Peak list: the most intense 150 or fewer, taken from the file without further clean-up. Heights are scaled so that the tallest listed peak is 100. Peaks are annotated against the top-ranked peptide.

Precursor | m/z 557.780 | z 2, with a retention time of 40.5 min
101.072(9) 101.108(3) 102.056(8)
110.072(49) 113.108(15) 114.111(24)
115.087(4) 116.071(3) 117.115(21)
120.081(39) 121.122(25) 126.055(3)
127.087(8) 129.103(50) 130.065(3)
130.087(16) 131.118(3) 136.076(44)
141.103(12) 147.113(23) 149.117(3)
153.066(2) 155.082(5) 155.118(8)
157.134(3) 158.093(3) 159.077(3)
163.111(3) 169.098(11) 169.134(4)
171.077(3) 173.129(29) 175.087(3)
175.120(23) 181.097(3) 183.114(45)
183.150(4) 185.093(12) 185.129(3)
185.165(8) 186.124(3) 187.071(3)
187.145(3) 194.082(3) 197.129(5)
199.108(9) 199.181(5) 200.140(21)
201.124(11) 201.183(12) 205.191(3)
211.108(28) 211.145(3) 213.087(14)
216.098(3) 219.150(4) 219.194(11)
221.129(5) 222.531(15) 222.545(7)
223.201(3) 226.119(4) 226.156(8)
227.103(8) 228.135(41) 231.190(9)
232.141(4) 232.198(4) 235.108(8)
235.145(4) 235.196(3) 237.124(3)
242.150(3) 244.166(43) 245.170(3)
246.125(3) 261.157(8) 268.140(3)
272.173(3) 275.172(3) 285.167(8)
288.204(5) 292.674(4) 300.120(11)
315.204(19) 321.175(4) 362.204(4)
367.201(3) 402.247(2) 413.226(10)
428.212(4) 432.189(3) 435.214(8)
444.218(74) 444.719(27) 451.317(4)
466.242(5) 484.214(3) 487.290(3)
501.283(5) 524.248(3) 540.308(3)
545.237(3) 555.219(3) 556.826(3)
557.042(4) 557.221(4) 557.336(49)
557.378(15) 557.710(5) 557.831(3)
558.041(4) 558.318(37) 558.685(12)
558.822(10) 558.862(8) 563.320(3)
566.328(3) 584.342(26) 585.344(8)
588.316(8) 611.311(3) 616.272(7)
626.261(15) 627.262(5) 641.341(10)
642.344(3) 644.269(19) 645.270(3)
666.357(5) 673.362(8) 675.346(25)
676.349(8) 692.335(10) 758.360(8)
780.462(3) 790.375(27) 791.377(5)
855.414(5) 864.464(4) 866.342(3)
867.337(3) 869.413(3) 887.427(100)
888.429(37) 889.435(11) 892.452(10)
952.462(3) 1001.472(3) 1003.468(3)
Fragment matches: 147.113 [y1 +K], 244.166 [y2 +P], 315.204 [y3 +A], 501.283 [y4 +W], 588.316 [y5 +S], 675.346 [y6 +S], 790.375 [y7 +D], 887.427 [y8 +P], 444.218 [y8++], 1001.472 [y9 +N], 228.135 [b2 +LN], 129.103 [y1-H2O], 130.087 [y1-NH3], 226.156 [y2-H2O], 869.413 [y8-H2O], 435.214 [y8-H2O++], 211.108 [b2-NH3], 200.140 [a2], 300.120 [int(PDS)], 432.189 [int(SSWA)], 644.269 [int(PDSSWA)], 101.108 [imm(K)], 245.170 [y2 13C], 444.719 [y8++ 13C], 645.270 [int(PDSSWA) 13C], 676.349 [y6 13C], 791.377 [y7 13C], 888.429 [y8 13C], 889.435 [y8 13C2]
Top candidate: LNPDSSWAPK - 99%
Chemical formula: C50H75N13O16
Theoretical neutral mass: 1113.5455 Da
Bonds covered: 9 of 9
Taxon: Homo sapiens
Measured neutral mass: 1113.545 Da
Stretches of unproven order: none

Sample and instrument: The analysed material came from Homo sapiens. Conditions of this sample: material: kidney tissue; method: LC-MS/MS, Q Exactive HF. Digestion of the proteins employed trypsin. Peptides were fragmented with HCD.